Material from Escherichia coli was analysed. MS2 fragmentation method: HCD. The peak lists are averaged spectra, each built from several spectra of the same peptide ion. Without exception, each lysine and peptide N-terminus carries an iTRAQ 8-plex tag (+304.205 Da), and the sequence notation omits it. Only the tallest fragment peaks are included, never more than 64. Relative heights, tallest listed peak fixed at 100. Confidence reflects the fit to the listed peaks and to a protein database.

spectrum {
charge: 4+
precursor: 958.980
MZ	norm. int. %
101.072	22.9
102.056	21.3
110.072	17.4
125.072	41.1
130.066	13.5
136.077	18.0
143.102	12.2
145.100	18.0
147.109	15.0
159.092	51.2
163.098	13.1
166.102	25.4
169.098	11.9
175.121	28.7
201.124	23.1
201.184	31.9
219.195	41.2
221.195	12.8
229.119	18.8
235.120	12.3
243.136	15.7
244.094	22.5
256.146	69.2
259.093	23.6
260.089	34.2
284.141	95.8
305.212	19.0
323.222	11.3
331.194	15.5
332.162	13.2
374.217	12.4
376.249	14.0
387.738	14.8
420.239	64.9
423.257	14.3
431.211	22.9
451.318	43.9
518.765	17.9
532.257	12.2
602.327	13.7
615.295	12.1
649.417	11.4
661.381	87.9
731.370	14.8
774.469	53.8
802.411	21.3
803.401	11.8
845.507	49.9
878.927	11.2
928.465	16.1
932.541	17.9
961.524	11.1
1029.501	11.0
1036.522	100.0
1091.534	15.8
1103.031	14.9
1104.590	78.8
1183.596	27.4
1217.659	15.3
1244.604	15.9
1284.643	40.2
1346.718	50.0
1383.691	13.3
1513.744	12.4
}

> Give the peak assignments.
immonium Q 101.072, immonium E 102.056, immonium H 110.072, immonium W 159.092, y_1 175.121, internal TV 201.124, internal DL 229.119, internal PH 235.120, internal LE 243.136, internal EN 244.094, internal PW-CO 256.146, internal SGD 260.089, internal PW 284.141, tag ion 305.212, y_3 374.217, b_1 420.239, internal PWF 431.211, y_9 2+ 518.765, internal PWFT 532.257, y_5 602.327, b_3 661.381, y_6 731.370, b_4 774.469, y_7 802.411, b_5 845.507, b_6 932.541, y_9 1036.522, b_8 1104.590, y_10 1183.596, b_9 1217.659, y_11 1284.643, b_10 1346.718, y_12 1383.691

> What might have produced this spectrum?
DIQLASGDLEPWFTTVENEVTFPHAEVEQAR (prob. 0.99)

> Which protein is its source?
Putative acetolactate synthase isozyme 2 large subunit (ilvG, P0DP89), residues 160 to 190.

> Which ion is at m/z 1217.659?
The ion at m/z 1217.659 is b_9, corresponding to the first 9 residues (DIQLASGDL), charge 1+.

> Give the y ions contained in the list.
y1, y3, y5, y6, y7, y9, y10, y11 and y12.